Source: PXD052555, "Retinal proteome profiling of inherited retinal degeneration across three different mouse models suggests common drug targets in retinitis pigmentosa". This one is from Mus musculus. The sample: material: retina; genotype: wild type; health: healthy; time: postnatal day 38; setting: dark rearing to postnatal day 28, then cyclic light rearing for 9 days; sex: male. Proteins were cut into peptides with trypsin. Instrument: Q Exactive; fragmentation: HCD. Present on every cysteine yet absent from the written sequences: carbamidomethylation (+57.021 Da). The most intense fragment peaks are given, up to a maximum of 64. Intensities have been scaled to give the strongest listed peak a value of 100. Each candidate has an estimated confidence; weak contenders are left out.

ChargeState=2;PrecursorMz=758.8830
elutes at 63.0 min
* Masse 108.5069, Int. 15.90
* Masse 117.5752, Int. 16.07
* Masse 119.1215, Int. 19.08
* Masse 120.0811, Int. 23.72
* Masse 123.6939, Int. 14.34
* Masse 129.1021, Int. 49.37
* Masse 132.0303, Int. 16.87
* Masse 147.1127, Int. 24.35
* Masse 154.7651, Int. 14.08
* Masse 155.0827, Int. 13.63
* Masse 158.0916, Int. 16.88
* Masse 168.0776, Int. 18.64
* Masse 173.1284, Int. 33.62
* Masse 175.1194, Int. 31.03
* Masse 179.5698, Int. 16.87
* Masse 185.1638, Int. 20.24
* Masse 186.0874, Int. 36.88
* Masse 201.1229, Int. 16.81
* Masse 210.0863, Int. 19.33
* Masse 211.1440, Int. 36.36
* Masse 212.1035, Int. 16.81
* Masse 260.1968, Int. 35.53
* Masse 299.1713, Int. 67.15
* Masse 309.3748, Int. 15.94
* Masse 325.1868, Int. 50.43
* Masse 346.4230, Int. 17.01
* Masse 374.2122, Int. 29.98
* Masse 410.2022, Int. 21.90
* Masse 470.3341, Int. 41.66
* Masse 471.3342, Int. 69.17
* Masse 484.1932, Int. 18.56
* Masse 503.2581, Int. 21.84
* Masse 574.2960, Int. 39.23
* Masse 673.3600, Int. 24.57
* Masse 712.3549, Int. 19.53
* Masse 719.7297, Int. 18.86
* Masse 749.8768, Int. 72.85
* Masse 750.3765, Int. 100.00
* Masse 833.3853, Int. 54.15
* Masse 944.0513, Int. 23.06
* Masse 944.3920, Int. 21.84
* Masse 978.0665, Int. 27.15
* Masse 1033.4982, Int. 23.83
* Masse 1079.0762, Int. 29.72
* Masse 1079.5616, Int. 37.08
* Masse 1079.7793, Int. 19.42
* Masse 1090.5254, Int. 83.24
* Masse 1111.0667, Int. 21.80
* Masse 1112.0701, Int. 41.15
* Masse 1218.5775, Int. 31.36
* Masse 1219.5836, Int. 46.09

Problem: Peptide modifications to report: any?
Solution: Modifications to report: none.

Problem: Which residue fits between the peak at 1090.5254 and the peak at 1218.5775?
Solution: The difference is 128.0521, which corresponds to glutamine (Q), residue mass 128.0586.

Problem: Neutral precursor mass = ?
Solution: From (m/z − 1.00728) × 2 we get 1515.751 Da.

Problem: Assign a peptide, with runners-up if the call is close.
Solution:
- QGLQGSLCVAEQAR (99%)

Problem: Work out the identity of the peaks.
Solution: precursor-17^2 = 750.38, y10 = 1090.53, precursor-18^2 = 749.88, b3 = 299.17, y7 = 833.39, y11 isotope = 1219.58, y5 = 574.30, b2 = 186.09, internal-SL-28 = 173.13, y11 = 1218.58, y1 = 175.12, y3 = 374.21, y6 = 673.36, y9 = 1033.50, b4-17 = 410.20, y4 = 503.26, b2-18 = 168.08, a2 = 158.09, internal-SL = 201.12

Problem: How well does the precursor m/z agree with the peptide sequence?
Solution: A theoretical m/z of 758.8805 puts the error at +3.3 ppm.

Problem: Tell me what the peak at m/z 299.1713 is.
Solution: The peak at m/z 299.1713 belongs to b3, i.e. the first 3 residues (QGL), charge 1+.

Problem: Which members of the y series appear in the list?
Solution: y1, y3, y4, y5, y6, y7, y9, y10 and y11.